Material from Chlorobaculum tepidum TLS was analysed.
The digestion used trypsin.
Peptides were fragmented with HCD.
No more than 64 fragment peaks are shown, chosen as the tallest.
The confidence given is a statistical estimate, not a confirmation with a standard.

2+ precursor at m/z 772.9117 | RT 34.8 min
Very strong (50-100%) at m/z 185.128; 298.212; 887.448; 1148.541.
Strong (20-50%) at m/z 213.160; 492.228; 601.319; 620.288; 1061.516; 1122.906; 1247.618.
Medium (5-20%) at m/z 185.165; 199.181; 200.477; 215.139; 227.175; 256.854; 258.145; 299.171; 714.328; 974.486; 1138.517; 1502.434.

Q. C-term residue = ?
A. It is lysine (K).

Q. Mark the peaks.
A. {"492.228": "y4", "620.288": "y5 +Q", "887.448": "y8 +PGL", "974.486": "y9 +S", "1061.516": "y10 +S", "1148.541": "y11 +S", "1247.618": "y12 +V", "185.128": "b2 +AI", "298.212": "b3 +I", "258.145": "y2-H2O", "185.165": "int(IV-CO)", "199.181": "int(II-CO)", "213.160": "int(IV)", "227.175": "int(II)", "299.171": "int(GLQ)"}

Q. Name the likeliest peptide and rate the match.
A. AIIVSSSPGLQTDEK - confident, 99%